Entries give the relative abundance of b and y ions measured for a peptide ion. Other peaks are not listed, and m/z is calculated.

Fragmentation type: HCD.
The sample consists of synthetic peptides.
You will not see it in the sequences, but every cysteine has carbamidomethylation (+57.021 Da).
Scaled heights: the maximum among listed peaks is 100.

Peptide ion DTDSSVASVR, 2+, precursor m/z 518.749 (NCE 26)
175.119/6.2 = y1
217.082/41.7 = b2
274.187/4.0 = y2
332.109/16.1 = b3
353.198/0.7 = y7++
361.219/20.3 = y3
419.141/11.4 = b4
432.257/64.2 = y4
461.235/1.6 = y9++
506.173/3.6 = b5
531.325/43.2 = y5
605.241/2.1 = b6
618.357/57.0 = y6
676.278/1.4 = b7
705.389/63.0 = y7
820.416/100.0 = y8

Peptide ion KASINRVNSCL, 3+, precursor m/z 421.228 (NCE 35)
132.102/100.0 = y1
200.139/25.9 = b2
287.171/8.8 = b3
292.133/13.4 = y2
335.703/28.4 = b6++
385.238/26.7 = b7++
400.255/5.6 = b4
442.259/70.0 = b8++
485.775/80.0 = b9++
514.298/2.0 = b5
565.790/8.1 = b10++
670.399/5.3 = b6
769.468/3.7 = b7
883.511/5.8 = b8
970.543/2.7 = b9

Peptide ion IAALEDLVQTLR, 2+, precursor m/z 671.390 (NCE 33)
175.119/11.8 = y1
185.128/100.0 = b2
256.166/96.5 = b3
288.203/6.2 = y2
369.250/7.2 = b4
389.251/17.7 = y3
487.269/0.8 = y8++
498.292/2.3 = b5
517.309/39.1 = y4
543.811/2.8 = y9++
579.330/0.7 = y10++
613.319/6.5 = b6
614.848/0.6 = y11++
616.378/41.5 = y5
726.403/1.7 = b7
729.462/31.9 = y6
825.472/0.8 = b8
844.489/67.9 = y7
973.531/99.0 = y8
1086.615/38.9 = y9
1157.652/50.2 = y10
1228.690/19.6 = y11

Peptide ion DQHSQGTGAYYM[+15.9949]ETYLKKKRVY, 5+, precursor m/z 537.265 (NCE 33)
182.081/100.0 = y1
234.596/1.5 = b4++
244.093/44.0 = b2
281.150/8.6 = y2
298.625/2.7 = b5++
327.136/4.3 = b6++
347.224/3.6 = y5++
381.152/9.4 = b3
400.248/2.5 = y9+++
406.170/3.3 = b8++
411.271/7.4 = y6++
437.251/17.2 = y3
441.689/6.3 = b9++
467.813/12.6 = y7++
468.184/6.2 = b4
492.274/3.1 = y11+++
546.629/7.2 = y12+++
549.345/18.4 = y8++
565.346/22.6 = y4
596.242/6.8 = b5
599.869/30.5 = y9++
600.983/8.7 = y13+++
653.264/6.4 = b6
664.390/40.9 = y10++
677.352/2.7 = y16+++
693.441/17.7 = y5
737.908/30.3 = y11++
811.333/3.7 = b8
819.440/20.3 = y12++
821.536/12.0 = y6
882.370/9.4 = b9
900.971/5.8 = y13++
934.620/3.5 = y7
1045.433/3.0 = b10
1097.683/1.7 = y8
1198.731/1.5 = y9

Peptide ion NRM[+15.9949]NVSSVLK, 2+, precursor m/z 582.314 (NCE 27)
147.113/69.6 = y1
260.197/66.8 = y2
271.151/5.7 = b2
316.153/3.9 = b5++
359.265/7.7 = y3
359.669/5.5 = b6++
403.185/10.4 = b7++
446.297/7.8 = y4
452.719/19.4 = b8++
509.261/9.1 = b9++
525.292/3.0 = y9++
533.329/13.6 = y5
631.298/11.6 = b5
718.330/8.4 = b6
805.362/28.7 = b7
893.476/3.8 = y8
904.431/100.0 = b8
1017.515/77.6 = b9